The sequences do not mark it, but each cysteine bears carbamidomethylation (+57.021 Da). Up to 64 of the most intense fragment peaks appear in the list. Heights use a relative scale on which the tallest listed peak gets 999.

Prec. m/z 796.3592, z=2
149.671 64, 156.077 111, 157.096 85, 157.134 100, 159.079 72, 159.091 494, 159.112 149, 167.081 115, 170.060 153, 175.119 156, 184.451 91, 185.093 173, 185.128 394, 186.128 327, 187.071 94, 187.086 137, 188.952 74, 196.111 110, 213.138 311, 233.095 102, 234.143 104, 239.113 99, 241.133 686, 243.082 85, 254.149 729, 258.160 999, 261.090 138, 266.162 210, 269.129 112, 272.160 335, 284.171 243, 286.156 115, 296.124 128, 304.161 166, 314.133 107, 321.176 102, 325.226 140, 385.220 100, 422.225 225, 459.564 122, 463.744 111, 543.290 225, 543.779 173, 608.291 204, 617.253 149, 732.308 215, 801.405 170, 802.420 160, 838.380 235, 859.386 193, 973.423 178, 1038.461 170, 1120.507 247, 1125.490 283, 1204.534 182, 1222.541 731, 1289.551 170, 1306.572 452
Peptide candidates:
  WVGEFNSNDSATHK - confident, 99%
Molecular formula: C69H98N20O24
Calculated mass: 1590.7063 Da
Share of listed intensity explained: 29%
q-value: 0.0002
From protein: Rab GDP dissociation inhibitor (MMYC01_210451, A0A175VNN4)
Protein's organism: Madurella mycetomatis
Precursor neutral mass: 1590.704 Da
Peptide ends: one end was not made by the enzyme
Interpreted peaks:
imm(W)	159.091
a2	258.160
y2-H2O	266.162
y2	284.171
b2	286.156
y3	385.220
y5	543.290
y8	859.386
y9	973.423
y10	1120.507
y12-NH3	1289.551
y12	1306.572

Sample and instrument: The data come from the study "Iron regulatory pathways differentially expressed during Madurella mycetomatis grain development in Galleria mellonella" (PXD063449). The sample analysed here came from Madurella mycetomatis. Experimental condition: strain: MM55; material: mycelia; treatment: iron limitation; time: 7 days; medium: iron-deplete yeast nitrogen base with glucose and glutamine, pH 6.5; extract: SDS lysate, FASP tryptic digest. Protein digestion was performed with trypsin. Spectra were recorded on Q Exactive using HCD fragmentation.